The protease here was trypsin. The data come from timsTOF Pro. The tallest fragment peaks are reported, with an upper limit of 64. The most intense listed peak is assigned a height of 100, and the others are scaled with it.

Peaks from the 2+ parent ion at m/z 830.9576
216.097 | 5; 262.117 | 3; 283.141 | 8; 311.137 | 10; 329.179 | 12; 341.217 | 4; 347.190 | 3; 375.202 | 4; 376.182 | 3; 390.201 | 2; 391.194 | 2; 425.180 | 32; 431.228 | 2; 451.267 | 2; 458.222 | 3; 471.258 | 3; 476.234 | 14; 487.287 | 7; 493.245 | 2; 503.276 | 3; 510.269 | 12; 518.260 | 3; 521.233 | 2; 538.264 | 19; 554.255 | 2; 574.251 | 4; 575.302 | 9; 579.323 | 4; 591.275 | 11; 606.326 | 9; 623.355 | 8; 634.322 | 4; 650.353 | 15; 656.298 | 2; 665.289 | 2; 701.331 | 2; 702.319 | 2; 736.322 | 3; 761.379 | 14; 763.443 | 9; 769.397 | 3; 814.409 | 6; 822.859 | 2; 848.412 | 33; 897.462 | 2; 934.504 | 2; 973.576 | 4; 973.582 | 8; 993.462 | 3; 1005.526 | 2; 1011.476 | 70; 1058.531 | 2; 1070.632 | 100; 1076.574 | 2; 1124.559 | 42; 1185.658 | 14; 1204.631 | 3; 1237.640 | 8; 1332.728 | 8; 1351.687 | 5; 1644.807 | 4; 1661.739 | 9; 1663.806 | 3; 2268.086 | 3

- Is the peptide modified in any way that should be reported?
  None to report.

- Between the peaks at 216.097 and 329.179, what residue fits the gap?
  The observed gap, 113.082, agrees with the residue mass of leucine or isoleucine (L/I), 113.084.

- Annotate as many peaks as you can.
  b2 216.097, b3 329.179, int NLF 375.202, int LFD 376.182, y3 451.267, b5-NH3 574.251, y4 579.323, b5 591.275, y5 650.353, y6 763.443, y8 973.582, y9 1070.632, y10 1185.658, y11 1332.728

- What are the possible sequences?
  1. TNLFDPPIIAQYIR, 0.99
Likely co-fragmented peptide: YFNLLYSWVEAEK/2 at m/z 831.41, with b2 311.137, y3 347.190, b3 425.180, y4 476.234, b4 538.264, y5 575.302, y6 761.379, b6 814.409, y7 848.412, y8 1011.476, y9 1124.559, y10 1237.640, y11 1351.687